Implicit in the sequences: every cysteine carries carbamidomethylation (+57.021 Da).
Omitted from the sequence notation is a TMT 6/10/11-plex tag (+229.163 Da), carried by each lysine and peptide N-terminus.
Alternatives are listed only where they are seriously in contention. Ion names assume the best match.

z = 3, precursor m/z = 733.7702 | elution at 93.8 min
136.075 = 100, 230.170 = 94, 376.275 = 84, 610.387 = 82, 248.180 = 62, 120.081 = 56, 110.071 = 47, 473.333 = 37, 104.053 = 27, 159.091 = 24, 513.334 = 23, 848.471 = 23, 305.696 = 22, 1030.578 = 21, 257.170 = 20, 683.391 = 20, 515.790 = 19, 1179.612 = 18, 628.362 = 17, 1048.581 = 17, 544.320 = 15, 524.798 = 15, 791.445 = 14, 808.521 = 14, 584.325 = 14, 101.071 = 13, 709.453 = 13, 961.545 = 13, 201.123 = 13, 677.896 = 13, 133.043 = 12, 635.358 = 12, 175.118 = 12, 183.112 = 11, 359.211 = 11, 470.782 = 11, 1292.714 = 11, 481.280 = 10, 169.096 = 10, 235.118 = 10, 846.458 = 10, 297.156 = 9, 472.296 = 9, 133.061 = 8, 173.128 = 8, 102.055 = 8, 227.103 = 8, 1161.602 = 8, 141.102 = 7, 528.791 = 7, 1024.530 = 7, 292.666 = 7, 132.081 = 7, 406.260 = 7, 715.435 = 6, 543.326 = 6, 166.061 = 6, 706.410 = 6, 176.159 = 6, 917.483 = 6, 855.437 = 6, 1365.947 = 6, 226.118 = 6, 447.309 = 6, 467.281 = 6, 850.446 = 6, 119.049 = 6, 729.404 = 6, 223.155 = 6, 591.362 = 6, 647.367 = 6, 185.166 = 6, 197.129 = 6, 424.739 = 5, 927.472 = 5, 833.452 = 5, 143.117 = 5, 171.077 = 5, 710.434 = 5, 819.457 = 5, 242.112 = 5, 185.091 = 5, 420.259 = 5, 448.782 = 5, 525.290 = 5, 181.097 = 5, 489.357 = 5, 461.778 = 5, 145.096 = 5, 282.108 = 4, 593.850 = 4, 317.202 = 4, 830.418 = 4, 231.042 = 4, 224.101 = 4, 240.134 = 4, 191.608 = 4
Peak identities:
- 376.275: y1 +K
- 513.334: y2 +H
- 257.170: y2^2
- 610.387: y3 +P
- 305.696: y3^2
- 709.453: y4 +V
- 808.521: y5 +V
- 472.296: b2 +LE
- 635.358: b3 +Y
- 791.445: b5 +VG
- 848.471: b6 +G
- 961.545: b7 +I
- 1048.581: b8 +S
- 1179.612: b9 +M
- 1292.714: b10 +L
- 1030.578: b8-H2O
- 1161.602: b9-H2O
- 173.128: int IS-CO
- 183.112: int IS-H2O
- 197.129: int VP
- 201.123: int IS
- 235.118: int PH
- 102.055: immonium E
- 104.053: immonium M
- 110.071: immonium H
- 136.075: immonium Y
- 230.170: tag ion
Interpretation: LEYVGGISMLVVVPHK, confident, 99%
Modifications: only the fixed ones
Monoisotopic mass: 2198.2903 Da
Precursor mass error: -0.7 ppm
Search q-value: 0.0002
Protein match: Serpin family D member 1 (SERPIND1, F6R4P6)
Order not shown by the fragments: L1-E2, V4-G5

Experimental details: Organism: Bos taurus. Sample details: strain: Holstein; material: blood plasma. The sample was digested using trypsin. Instrument for these spectra: Q Exactive Plus.